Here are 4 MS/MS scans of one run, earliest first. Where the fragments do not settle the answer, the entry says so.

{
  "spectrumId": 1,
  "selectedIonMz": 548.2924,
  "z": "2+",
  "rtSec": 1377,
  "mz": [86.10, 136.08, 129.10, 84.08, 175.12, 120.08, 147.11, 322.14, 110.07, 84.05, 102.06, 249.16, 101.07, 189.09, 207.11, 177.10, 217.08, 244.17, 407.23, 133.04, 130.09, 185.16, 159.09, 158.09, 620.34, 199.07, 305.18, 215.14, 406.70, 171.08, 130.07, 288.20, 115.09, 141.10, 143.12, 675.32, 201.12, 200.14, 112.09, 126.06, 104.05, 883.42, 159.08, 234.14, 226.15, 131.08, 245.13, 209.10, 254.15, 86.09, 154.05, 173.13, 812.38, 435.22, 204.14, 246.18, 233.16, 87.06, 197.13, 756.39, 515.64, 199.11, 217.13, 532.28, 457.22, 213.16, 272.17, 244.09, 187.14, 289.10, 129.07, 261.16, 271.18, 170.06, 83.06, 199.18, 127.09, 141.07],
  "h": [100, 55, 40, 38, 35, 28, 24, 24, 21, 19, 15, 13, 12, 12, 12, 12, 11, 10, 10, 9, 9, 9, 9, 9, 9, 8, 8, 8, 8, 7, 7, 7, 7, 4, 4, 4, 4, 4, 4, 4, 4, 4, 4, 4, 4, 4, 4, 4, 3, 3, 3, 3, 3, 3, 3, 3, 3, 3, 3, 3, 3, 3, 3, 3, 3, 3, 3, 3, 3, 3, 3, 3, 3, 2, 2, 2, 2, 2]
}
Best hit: not identified
Neutral mass: 1094.570 Da

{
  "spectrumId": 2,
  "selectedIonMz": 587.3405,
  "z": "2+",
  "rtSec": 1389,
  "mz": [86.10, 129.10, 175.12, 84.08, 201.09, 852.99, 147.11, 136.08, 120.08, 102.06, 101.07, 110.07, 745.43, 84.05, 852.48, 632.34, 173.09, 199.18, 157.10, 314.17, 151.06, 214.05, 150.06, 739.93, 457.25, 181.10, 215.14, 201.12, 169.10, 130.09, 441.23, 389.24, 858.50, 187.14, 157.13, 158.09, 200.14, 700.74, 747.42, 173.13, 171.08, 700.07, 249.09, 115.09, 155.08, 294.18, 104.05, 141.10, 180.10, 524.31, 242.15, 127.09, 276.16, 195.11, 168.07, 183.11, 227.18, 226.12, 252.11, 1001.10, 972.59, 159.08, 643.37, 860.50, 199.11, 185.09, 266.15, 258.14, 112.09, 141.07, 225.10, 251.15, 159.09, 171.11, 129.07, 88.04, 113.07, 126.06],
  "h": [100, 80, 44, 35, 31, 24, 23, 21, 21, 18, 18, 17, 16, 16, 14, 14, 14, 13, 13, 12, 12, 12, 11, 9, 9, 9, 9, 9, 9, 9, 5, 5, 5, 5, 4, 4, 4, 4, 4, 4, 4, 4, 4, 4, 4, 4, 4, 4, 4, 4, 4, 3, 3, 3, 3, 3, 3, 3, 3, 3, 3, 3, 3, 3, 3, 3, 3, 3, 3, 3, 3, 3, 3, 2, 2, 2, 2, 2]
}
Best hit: no reliable match
Neutral mass: 1172.666 Da

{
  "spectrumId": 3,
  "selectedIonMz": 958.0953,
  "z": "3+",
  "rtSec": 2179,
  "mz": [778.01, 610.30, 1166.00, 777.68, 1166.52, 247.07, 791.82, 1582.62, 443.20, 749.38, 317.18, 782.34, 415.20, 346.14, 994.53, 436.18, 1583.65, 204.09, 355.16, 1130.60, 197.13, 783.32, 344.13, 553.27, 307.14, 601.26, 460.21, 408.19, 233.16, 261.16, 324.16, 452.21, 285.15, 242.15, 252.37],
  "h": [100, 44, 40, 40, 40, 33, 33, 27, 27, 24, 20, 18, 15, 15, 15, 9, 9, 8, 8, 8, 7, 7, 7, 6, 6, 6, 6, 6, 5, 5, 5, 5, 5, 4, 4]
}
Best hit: unidentified
Neutral mass: 2871.264 Da

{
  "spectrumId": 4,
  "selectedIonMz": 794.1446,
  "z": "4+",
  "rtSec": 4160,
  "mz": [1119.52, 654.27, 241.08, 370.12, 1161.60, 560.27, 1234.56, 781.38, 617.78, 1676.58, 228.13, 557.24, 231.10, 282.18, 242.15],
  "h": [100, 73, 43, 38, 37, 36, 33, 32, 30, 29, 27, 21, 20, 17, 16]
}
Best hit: EEEANVVLTGTVEEILNVDPVQHTYSC(+57.02)K
ID confidence: 0.60
Neutral mass: 3172.549 Da
Peaks accounted for: 557.24 = y4; 1119.52 = y9; 560.27 = y9++; 1234.56 = y10; 617.78 = y10++; 241.08 = b2-H2O; 370.12 = b3-H2O; 654.27 = b6-H2O; 231.10 = a2; 228.13 = LN internal

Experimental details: The specimen is from Mus musculus. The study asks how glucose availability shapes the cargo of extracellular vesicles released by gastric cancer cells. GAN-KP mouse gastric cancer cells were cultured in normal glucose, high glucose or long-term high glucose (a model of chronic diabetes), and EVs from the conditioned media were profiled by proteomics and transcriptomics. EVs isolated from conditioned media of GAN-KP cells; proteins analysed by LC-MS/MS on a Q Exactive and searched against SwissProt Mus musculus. Sample conditions: strain: GAN-KP gastric cancer cells; material: extracellular vesicles from conditioned medium. Proteins were digested with trypsin. MS instrument: Q Exactive.